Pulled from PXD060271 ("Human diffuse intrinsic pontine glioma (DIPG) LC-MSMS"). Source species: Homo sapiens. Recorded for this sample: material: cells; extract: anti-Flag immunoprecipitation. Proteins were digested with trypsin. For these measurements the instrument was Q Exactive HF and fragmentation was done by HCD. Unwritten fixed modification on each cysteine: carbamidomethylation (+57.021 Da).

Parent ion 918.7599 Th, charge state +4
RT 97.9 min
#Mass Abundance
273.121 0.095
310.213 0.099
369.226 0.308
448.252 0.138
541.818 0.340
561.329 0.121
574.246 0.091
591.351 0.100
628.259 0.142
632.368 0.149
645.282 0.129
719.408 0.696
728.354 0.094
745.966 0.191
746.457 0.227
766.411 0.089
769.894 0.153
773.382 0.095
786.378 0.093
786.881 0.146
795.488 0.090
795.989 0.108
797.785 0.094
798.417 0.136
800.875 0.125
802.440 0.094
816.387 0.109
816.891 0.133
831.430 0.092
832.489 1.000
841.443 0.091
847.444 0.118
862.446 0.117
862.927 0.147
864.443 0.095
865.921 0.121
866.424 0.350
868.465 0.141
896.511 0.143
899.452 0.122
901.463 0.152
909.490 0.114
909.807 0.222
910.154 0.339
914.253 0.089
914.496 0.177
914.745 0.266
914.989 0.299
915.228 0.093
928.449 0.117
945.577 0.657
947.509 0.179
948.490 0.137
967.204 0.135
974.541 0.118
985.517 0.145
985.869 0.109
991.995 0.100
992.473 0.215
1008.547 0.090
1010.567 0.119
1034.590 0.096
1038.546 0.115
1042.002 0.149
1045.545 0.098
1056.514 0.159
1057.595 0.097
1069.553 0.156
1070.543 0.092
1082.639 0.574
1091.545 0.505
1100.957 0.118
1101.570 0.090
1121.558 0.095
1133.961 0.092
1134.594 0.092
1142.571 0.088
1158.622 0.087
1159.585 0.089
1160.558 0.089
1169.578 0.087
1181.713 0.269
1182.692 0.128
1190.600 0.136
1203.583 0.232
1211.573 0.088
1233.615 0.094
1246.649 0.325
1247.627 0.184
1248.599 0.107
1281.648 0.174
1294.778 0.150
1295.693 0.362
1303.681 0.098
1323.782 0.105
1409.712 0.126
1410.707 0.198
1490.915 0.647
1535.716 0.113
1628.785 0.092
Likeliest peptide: NSATEAAKPAKPDEKGEMQVVPVLVHLLSAISSVR, probability 90%
Modifications: none
Formula: C160H271N45O51S
Monoisotopic mass: 3670.9716 Da
Backbone bonds with an ion: 23 of 34
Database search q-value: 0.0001
Protein match: Exosome RNA helicase MTR4 (MTREX, P42285)
Species: Homo sapiens
Precursor neutral mass: 3671.010 Da
Ion assignments: 273.121 b3, 310.213 PVL internal, 448.252 y4, 541.818 y10 2+, 561.329 y5, 574.246 b6, 591.351 y11 2+, 628.259 b7-NH3, 632.368 y6, 645.282 b7, 719.408 y7, 745.966 y14 2+, 769.894 b15 2+, 773.382 b8, 795.488 y15 2+, 795.989 y15 2+ M+1, 797.785 y22 3+, 798.417 b16 2+, 832.489 y8, 862.927 b17 2+, 868.465 y24 3+, 909.807 b26 3+, 914.253 precursor-H2O 4+, 914.496 precursor-NH3 4+, 914.745 precursor-NH3 4+ M+1, 914.989 precursor-NH3 4+ M+2, 928.449 b18 2+, 945.577 y9, 947.509 b27 3+, 967.204 y27 3+, 992.473 b19 2+, 1042.002 b20 2+, 1069.553 b11, 1082.639 y10, 1091.545 b21 2+, 1133.961 y32 3+, 1181.713 y11, 1281.648 b13, 1294.778 y12, 1295.693 b25 2+, 1410.707 b14, 1490.915 y14